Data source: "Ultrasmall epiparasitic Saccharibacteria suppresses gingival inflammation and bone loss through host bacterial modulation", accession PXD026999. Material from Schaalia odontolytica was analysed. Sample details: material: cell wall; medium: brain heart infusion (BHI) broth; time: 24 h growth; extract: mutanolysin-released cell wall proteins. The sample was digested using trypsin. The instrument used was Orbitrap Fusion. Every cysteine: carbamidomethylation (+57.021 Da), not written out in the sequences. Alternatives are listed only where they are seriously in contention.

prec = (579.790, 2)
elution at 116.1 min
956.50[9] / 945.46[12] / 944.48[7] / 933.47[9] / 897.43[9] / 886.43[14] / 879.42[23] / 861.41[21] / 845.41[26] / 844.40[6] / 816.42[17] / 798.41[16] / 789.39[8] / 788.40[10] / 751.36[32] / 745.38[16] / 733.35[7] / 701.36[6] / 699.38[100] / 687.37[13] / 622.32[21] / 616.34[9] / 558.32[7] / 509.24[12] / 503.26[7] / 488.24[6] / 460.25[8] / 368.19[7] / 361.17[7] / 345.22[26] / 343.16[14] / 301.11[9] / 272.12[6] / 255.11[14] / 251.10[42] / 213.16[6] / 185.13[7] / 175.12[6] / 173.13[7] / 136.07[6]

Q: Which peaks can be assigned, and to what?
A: y(1) 175.12, y(3) 345.22, y(4) 460.25, y(6) 616.34, y(7) 745.38, y(8) 816.42, y(9) 945.46, b(4) 343.16, y(8)-18 798.41, internal-AAE 272.12

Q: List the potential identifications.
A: AAAEAEGVDAVR
Confidence: near certain

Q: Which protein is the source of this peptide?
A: Phosphoribosylformylglycinamidine synthase subunit PurL (purL, A0A2I1HY97), residues 730 to 741.

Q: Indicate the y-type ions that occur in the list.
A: y1, y3, y4, y6, y7, y8 and y9.

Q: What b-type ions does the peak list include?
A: b4.